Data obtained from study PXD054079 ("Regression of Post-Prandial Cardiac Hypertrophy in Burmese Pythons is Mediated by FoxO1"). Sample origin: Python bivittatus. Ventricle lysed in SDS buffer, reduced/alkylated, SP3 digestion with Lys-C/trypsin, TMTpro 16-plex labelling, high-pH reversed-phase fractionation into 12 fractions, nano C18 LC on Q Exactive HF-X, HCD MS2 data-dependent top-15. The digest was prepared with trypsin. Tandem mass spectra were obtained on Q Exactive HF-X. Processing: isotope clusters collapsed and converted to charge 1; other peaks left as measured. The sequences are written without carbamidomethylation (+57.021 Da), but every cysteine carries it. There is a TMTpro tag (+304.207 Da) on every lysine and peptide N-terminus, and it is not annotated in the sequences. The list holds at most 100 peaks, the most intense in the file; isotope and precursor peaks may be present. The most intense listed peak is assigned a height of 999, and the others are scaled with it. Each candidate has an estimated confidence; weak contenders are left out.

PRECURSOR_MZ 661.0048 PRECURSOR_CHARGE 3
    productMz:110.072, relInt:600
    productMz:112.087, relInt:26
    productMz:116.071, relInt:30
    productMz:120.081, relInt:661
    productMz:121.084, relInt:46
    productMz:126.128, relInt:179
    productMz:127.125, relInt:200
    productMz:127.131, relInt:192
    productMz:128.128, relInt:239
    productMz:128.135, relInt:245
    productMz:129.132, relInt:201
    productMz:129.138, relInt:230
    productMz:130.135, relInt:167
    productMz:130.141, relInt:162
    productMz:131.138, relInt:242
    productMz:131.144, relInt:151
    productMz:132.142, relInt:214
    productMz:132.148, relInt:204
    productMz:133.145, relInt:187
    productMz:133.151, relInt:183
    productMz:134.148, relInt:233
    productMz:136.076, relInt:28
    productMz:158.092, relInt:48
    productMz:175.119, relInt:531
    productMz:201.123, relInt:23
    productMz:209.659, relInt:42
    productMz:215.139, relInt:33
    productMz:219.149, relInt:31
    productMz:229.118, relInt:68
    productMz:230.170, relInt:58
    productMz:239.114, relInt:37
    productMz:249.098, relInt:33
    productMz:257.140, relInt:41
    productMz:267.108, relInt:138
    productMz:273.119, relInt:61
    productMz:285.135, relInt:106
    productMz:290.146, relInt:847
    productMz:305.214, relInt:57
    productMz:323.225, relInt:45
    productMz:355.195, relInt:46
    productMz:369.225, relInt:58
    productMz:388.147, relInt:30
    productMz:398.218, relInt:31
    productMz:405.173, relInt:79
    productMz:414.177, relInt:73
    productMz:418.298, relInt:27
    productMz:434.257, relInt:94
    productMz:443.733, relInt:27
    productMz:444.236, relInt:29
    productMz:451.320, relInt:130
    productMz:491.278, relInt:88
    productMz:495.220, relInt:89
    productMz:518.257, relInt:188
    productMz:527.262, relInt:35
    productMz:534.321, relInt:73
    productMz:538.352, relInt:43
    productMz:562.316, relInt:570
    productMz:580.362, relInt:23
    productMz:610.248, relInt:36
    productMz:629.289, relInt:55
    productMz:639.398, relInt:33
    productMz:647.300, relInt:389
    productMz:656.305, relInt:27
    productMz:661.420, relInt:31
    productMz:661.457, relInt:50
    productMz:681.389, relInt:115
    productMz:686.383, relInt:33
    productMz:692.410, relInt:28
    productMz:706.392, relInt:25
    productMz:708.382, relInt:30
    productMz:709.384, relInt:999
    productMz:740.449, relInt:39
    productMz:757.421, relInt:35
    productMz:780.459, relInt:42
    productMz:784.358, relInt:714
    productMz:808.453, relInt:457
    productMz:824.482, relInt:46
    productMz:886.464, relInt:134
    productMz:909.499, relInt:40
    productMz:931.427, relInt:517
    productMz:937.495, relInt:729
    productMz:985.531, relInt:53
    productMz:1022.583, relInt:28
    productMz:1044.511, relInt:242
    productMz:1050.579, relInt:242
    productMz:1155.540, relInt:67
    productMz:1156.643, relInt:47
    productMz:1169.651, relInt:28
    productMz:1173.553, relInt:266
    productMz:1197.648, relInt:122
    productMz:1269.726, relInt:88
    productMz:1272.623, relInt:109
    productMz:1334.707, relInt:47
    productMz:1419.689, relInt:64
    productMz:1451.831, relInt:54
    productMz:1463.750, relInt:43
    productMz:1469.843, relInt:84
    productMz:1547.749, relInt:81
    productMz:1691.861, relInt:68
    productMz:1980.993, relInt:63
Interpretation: EGAFVELFHEIDDR
Estimated probability: 99%
Modifications: only the fixed ones
Chemical formula: C83[13C]7H134N20[15N]2O28
Mass error: +0.6 ppm
Bond coverage: 13 of 13
Precursor neutral mass: 1979.993 Da
Annotated peaks:
110.072,imm(H)
112.087,imm(R-17)
120.081,imm(F)
121.084,imm(F) M+1
126.128,reporter
127.125,reporter
127.131,reporter
128.128,reporter
128.135,reporter
129.132,reporter
129.138,reporter
130.135,reporter
130.141,reporter
131.138,reporter
131.144,reporter
132.142,reporter
132.148,reporter
133.145,reporter
133.151,reporter
134.148,reporter
158.092,y1-17
175.119,y1
201.123,internal VE-28
229.118,internal VE
239.114,internal HE-28
249.098,internal HE-18
257.140,internal FH-28
267.108,internal HE
273.119,y2-17
285.135,internal FH
290.146,y2
305.214,cleaved tag
388.147,y3-17
398.218,internal LFH
405.173,y3
414.177,internal FHE
434.257,b1
491.278,b2
495.220,internal HEID
518.257,y4
527.262,internal ELFH
534.321,a3
562.316,b3
629.289,y5-18
647.300,y5
681.389,a4
709.384,b4
780.459,a5
784.358,y6
808.453,b5
909.499,a6
931.427,y7
937.495,b6
1022.583,a7
1044.511,y8
1050.579,b7
1155.540,y9-18
1169.651,a8
1173.553,y9
1197.648,b8
1272.623,y10
1334.707,b9
1419.689,y11
1463.750,b10
1547.749,y13
1691.861,b12
1980.993,parent